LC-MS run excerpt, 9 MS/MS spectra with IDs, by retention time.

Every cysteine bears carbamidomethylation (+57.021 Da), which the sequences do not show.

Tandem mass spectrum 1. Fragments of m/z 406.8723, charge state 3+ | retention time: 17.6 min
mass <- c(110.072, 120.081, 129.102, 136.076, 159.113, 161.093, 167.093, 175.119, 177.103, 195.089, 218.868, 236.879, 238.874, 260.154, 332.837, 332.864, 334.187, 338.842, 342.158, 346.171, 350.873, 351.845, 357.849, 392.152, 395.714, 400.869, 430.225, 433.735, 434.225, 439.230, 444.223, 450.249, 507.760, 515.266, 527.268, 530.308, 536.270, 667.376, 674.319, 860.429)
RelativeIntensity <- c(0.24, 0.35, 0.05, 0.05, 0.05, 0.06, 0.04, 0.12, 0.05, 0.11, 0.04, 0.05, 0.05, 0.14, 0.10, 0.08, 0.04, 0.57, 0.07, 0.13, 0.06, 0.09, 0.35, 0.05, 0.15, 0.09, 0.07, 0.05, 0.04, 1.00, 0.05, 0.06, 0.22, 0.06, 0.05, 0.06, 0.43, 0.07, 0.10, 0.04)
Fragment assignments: 110.072 immonium H | 120.081 immonium F | 167.093 int GH-CO | 175.119 y1 | 177.103 a2 | 195.089 int GH | 260.154 y4++ | 338.842 y9+++ | 342.158 b3 | 357.849 y10+++ | 395.714 y7++ | 400.869 parent-H2O+++ | 430.225 y8-H2O++ | 439.230 y8++ | 507.760 y9++ | 527.268 y10-H2O++ | 536.270 y10++ | 674.319 y6-NH3 | 860.429 y8-NH3
Sequence: FGHSVGDRTSR
Posterior probability: 99%
Not ruled out: none in contention
Modified residues: none
Explained intensity: 76%
Protein match: Inter-alpha-trypsin inhibitor heavy chain H4 (ITIH4, Q3T052)
Protein's organism: Bos taurus

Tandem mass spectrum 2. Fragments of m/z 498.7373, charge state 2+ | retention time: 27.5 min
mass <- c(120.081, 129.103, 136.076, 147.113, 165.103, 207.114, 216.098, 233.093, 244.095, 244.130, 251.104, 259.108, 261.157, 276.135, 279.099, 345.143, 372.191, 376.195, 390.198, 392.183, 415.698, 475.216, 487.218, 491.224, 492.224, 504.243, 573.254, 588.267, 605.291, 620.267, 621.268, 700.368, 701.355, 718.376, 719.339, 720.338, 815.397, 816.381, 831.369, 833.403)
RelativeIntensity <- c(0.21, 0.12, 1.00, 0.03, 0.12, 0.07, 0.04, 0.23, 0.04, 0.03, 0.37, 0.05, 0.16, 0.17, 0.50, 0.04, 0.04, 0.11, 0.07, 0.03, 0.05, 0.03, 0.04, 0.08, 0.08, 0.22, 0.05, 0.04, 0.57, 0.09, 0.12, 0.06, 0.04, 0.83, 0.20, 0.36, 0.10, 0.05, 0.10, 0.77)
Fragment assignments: 129.103 y1-H2O | 136.076 immonium Y | 147.113 y1 | 216.098 int TN | 244.095 int NE | 244.130 y2-NH3 | 251.104 a2 | 261.157 y2 | 279.099 b2 | 345.143 int TNE | 372.191 y3-H2O | 390.198 y3 | 392.183 b3 | 475.216 b4-H2O | 487.218 y4-NH3 | 504.243 y4 | 588.267 y5-NH3 | 605.291 y5 | 700.368 y6-H2O | 701.355 y6-NH3 | 718.376 y6 | 815.397 y7-H2O | 816.381 y7-NH3 | 833.403 y7
Sequence: YDLTNENK
Posterior probability: 99%
Not ruled out: none in contention
Modified residues: none
Explained intensity: 71%

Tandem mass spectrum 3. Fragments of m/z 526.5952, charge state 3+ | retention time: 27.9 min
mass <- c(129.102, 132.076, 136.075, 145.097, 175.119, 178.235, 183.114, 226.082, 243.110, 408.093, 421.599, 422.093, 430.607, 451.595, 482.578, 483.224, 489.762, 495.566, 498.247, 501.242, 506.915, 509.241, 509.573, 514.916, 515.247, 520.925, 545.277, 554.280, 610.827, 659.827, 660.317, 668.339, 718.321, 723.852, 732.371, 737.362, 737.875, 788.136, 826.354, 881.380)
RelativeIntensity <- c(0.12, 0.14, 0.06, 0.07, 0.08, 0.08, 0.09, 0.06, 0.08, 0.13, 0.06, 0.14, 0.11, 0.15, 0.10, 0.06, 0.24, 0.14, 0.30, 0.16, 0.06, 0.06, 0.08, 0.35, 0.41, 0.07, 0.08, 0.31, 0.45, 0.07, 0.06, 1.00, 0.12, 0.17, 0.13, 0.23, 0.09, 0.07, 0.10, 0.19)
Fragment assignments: 175.119 y1 | 226.082 b2-NH3 | 243.110 b2 | 489.762 y7++ | 520.925 parent-NH3+++ | 545.277 y8-H2O++ | 554.280 y8++ | 610.827 y9++ | 659.827 y10-NH3++ | 668.339 y10++ | 723.852 y11-NH3++ | 732.371 y11++
Sequence: NQDLEFERNKER
Posterior probability: 99%
Not ruled out: none in contention
Modified residues: none
Explained intensity: 42%
Protein match: Cytoplasmic aconitate hydratase (Aco1, P28271)
Protein's organism: Mus musculus

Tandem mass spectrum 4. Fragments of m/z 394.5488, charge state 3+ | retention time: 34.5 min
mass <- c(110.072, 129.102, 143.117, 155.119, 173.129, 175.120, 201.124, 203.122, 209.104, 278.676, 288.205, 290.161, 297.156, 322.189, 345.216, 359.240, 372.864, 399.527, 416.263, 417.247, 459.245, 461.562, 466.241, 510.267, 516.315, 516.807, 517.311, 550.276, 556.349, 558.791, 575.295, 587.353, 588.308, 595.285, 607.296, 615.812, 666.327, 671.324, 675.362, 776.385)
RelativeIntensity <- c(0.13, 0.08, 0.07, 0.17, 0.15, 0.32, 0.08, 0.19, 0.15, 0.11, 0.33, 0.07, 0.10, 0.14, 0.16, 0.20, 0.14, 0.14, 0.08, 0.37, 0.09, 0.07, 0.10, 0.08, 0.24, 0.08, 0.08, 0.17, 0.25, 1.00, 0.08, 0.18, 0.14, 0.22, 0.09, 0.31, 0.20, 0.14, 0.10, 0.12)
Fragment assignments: 110.072 immonium H | 175.120 y1 | 209.104 b2 | 288.205 y2 | 290.161 b3-H2O | 417.247 y3 | 466.241 b5 | 516.315 y4 | 587.353 y5 | 595.285 b6 | 666.327 b7
Sequence: HAVTGEAVELR
Posterior probability: 99%
Not ruled out: none in contention
Modified residues: none
Explained intensity: 33%
Protein match: Prostamide/prostaglandin F synthase (Prxl2b, Q9DB60)
Protein's organism: Mus musculus

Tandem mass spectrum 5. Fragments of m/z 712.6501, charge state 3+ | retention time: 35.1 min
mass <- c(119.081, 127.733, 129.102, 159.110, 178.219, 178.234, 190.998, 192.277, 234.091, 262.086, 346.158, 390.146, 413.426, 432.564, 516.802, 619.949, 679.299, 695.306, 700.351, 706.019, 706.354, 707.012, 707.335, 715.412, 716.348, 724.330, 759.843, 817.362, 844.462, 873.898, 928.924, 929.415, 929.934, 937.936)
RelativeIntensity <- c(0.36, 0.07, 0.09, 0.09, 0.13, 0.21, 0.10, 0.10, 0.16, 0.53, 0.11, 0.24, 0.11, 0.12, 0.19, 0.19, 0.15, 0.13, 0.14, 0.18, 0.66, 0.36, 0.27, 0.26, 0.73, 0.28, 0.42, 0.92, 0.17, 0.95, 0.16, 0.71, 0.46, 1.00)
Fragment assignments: 234.091 a2 | 262.086 b2 | 390.146 b3 | 716.348 y6 | 724.330 y12++ | 759.843 y13++ | 817.362 y14++ | 844.462 y7 | 873.898 y15++ | 928.924 y16-H2O++ | 929.415 y16-NH3++ | 937.936 y16++
Sequence: TCQLDANECEAKPCVNAR
Posterior probability: 90%
Not ruled out: none in contention
Modified residues: only the fixed ones
Explained intensity: 58%
Protein match: Protein jagged-1 (Jag1, Q9QXX0)
Protein's organism: Mus musculus

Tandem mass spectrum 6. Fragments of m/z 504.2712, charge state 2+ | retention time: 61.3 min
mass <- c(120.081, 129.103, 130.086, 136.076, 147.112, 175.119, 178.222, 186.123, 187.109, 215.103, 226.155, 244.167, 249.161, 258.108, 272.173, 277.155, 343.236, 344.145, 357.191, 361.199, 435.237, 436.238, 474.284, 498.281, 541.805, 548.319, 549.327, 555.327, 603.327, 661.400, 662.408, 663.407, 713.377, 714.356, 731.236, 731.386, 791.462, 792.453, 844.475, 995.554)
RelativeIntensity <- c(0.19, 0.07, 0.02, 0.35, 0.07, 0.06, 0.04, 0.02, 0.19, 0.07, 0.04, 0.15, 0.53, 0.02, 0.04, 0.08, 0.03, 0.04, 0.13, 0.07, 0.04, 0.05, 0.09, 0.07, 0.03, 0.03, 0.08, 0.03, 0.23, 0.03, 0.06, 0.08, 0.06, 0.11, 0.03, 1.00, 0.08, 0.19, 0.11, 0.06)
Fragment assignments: 136.076 immonium Y | 175.119 y1 | 249.161 a2 | 258.108 int QE | 277.155 b2 | 357.191 y5-H2O++ | 361.199 y2 | 474.284 y3 | 603.327 y4 | 713.377 y5-H2O | 714.356 y5-NH3 | 731.386 y5 | 844.475 y6
Sequence: YIQELWR
Posterior probability: 99%
Not ruled out: none in contention
Modified residues: none
Explained intensity: 61%
Protein match: Large ribosomal subunit protein eL15 (Rpl15, Q9CZM2)
Protein's organism: Mus musculus
Likely interfering peptide: DVELLYPR [z=2] - 215.103 b2 | 272.173 y2 | 344.145 b3 | 435.237 y3 | 548.319 y4 | 661.400 y5

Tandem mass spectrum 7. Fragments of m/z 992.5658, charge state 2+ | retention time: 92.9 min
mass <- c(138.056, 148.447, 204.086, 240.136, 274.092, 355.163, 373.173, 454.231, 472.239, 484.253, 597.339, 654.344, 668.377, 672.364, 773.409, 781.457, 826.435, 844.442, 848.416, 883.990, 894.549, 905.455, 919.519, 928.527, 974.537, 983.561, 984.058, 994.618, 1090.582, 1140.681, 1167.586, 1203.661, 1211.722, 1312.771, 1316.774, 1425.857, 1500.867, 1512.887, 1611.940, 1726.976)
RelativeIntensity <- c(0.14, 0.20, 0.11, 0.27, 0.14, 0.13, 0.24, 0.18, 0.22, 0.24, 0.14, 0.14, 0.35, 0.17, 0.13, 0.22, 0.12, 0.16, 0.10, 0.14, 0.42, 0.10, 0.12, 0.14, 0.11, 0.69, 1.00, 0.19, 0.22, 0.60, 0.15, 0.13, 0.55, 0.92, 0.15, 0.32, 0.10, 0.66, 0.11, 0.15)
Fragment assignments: 240.136 b2-H2O | 355.163 b3-H2O | 373.173 b3 | 454.231 b4-H2O | 472.239 b4 | 484.253 y4 | 597.339 y5 | 654.344 b6-H2O | 668.377 y6 | 672.364 b6 | 773.409 b7 | 781.457 y7 | 826.435 b8-H2O | 844.442 b8 | 883.990 b16++ | 894.549 y8 | 919.519 b17++ | 983.561 parent-H2O++ | 984.058 parent-NH3++ | 1090.582 b10 | 1140.681 y10 | 1203.661 b11 | 1211.722 y11 | 1312.771 y12 | 1425.857 y13 | 1500.867 b14 | 1512.887 y14 | 1611.940 y15 | 1726.976 y16
Sequence: EKDVSLTAFVLIALHEAK
Posterior probability: 99%
Not ruled out: none in contention
Modified residues: none
Explained intensity: 85%
Protein match: Complement C3 (C3, Q2UVX4)
Protein's organism: Bos taurus

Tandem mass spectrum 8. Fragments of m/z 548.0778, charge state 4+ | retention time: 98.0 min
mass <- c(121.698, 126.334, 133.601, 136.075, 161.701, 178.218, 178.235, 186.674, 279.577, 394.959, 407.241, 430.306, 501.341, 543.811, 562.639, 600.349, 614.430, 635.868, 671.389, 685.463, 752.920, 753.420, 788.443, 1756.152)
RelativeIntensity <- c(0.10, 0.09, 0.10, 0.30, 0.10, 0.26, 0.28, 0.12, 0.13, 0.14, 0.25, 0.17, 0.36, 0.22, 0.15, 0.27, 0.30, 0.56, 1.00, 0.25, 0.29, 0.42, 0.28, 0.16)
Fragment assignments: 136.075 immonium Y | 430.306 y4 | 501.341 y5 | 543.811 b9++ | 600.349 b10++ | 614.430 y6 | 635.868 b11++ | 671.389 b12++ | 685.463 y7 | 752.920 b13++ | 753.420 b13++ isotope | 788.443 b14++
Sequence: ELRRPYTVAIAAYALALLGK
Posterior probability: 90%
Not ruled out: none in contention
Modified residues: none
Explained intensity: 70%
Protein match: Complement C3 (C3, Q2UVX4)
Protein's organism: Bos taurus

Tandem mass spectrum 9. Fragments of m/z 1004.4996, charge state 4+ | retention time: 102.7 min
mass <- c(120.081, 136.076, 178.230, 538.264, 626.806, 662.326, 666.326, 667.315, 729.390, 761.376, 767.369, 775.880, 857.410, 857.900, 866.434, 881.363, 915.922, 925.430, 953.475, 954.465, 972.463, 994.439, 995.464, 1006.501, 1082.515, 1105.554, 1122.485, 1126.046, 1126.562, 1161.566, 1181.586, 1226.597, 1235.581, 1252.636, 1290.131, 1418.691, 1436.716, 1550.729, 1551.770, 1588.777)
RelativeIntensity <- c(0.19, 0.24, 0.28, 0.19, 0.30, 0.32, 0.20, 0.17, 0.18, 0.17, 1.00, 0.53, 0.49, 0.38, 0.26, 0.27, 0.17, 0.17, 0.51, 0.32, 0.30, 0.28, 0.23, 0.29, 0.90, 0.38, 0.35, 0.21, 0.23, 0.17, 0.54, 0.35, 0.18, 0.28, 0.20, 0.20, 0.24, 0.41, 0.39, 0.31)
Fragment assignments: 120.081 immonium F | 136.076 immonium Y | 626.806 b11++ | 662.326 b12++ | 1006.501 b9 | 1105.554 b10 | 1126.046 y20++ | 1161.566 y21++ | 1235.581 b11-NH3 | 1290.131 y23++ | 1418.691 y12 | 1436.716 b13 | 1588.777 y14
Sequence: TDLRFQSSAVM(+15.99)ALQEASEAYLVGLFEDTNLCAIHAK
Posterior probability: 90%
Not ruled out: none in contention
Modified residues: oxidation on M11
Explained intensity: 25%

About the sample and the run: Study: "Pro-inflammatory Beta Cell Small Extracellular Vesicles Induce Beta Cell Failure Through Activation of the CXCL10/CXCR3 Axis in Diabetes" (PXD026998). Source organism: Mus musculus. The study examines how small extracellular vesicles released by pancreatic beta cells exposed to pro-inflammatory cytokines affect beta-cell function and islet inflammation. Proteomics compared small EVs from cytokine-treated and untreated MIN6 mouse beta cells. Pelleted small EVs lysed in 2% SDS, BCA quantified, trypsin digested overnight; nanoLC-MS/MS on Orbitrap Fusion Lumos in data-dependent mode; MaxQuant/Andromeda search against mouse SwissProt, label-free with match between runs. Sample conditions: strain: MIN6; material: small extracellular vesicles from beta cells; treatment: pro-inflammatory cytokines. The digest was prepared with trypsin. Instrument and fragmentation method: Orbitrap Fusion Lumos, HCD.